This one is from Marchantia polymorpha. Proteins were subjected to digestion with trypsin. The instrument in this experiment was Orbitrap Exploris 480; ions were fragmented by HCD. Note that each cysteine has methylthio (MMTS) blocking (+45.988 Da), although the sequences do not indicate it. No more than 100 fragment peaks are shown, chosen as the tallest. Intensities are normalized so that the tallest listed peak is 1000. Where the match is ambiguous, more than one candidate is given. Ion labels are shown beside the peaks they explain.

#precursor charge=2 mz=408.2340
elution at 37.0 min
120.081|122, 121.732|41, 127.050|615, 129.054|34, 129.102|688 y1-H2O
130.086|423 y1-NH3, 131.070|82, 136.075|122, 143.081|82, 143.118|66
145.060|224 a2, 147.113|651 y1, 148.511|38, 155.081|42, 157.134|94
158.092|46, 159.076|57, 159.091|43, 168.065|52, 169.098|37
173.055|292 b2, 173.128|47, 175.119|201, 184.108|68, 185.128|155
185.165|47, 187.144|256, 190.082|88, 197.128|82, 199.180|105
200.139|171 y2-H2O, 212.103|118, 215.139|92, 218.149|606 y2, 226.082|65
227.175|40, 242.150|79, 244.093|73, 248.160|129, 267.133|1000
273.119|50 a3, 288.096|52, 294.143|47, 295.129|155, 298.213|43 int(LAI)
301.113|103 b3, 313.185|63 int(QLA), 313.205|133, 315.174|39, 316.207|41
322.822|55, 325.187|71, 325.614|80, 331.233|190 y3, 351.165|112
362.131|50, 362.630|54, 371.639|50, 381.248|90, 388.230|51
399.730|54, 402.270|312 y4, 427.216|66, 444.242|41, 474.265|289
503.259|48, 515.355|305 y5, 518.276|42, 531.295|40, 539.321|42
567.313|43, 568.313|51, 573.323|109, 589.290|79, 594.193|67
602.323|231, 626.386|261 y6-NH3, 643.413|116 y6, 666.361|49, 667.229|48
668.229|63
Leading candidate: GDQLAIAK, 0.99
Calculated mass: 814.4549 Da
Intensity explained: 40%
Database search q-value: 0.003
Precursor neutral mass: 814.453 Da
Stretches of unproven order: G1-D2